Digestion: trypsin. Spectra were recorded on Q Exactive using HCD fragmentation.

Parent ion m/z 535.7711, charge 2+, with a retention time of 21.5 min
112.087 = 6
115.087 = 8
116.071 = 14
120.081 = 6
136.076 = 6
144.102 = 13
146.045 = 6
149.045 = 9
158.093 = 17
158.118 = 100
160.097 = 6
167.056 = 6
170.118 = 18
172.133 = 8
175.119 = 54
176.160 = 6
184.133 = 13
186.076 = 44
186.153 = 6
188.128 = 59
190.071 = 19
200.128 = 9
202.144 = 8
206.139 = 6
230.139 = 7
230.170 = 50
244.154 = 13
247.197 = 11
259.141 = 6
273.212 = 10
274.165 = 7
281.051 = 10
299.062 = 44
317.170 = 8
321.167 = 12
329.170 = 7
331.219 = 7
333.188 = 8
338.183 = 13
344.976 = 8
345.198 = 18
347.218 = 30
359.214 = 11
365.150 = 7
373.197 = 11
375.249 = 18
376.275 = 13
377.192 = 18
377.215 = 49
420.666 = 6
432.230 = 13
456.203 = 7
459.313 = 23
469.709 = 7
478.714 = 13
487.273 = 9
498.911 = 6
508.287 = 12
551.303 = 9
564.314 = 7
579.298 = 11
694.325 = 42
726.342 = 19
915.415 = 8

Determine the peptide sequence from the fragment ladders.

The precursor sits at m/z 535.7711 with charge 2+, so the neutral mass is 1069.528 Da.

y ions, from the C-terminus, starting at water plus a proton (19.018):
y1 175.119: +156.101 = R
y3 377.215: +202.096 = a mass that would fit A + M, or T + T
y? 726.342: +349.127 = a mass that would fit W + Y
From the end of the y ladder to the whole peptide (MH+): 344.19 = D with the terminal +229.16

Series: b; read from: N-terminus; start: a proton (1.007):
b1 345.198: +344.191 = D with the terminal +229.16
b2 432.230: +87.032 = S
b3 579.298: +147.068 = F
b4 694.325: +115.027 = D
MH+ less water exceeds the last b ion by 358.20, corresponding to a gap of unknown composition

That gives (tmt)-DSFD<202.096>R; these steps do not settle the rest.

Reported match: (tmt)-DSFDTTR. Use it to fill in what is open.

202.096: TT, 202.095 by calculation
Peptide mass: 1069.524 Da (calculated).

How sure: 0.95
Ions assigned: 112.087: imm(R-17), 120.081: imm(F), 158.093: y1-17, 175.119: y1, 230.170: tag ion, 259.141: y2-17, 345.198: b1, 377.215: y3, 432.230: b2, 551.303: a3, 579.298: b3, 694.325: b4, 726.342: y6